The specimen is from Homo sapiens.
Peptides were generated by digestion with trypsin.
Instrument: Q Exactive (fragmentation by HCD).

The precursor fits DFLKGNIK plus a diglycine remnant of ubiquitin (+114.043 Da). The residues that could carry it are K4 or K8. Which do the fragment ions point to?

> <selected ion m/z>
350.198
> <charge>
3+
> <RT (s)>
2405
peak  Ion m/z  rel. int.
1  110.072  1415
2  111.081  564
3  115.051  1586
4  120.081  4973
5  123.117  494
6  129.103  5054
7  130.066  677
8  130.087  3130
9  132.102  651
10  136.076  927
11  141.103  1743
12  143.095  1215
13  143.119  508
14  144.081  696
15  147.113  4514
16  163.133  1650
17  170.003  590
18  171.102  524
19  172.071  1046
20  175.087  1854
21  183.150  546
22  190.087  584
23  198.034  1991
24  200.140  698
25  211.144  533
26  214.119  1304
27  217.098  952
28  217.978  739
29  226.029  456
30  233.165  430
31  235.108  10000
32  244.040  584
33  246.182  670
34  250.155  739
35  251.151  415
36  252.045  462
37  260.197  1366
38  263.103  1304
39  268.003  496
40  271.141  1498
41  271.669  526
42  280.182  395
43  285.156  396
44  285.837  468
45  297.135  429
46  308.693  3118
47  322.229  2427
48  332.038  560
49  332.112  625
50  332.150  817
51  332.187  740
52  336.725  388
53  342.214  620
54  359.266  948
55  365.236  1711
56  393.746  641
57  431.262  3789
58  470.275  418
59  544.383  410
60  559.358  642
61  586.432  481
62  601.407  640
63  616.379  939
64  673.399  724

The site is K4, that is, DFLK[GG]GNIK. A fit to y1 at 147.113, y2 at 260.197 and y4 at 431.262 is obtained with K4 and not with K8.

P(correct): 98%
Assignments: [(235.108, "a2"), (129.103, "y1-H2O"), (120.081, "imm. F"), (147.113, "y1"), (431.262, "y4"), (130.087, "y1-NH3"), (260.197, "y2"), (263.103, "b2"), (673.399, "y5"), (393.746, "y6++"), (285.156, "int. GNI")]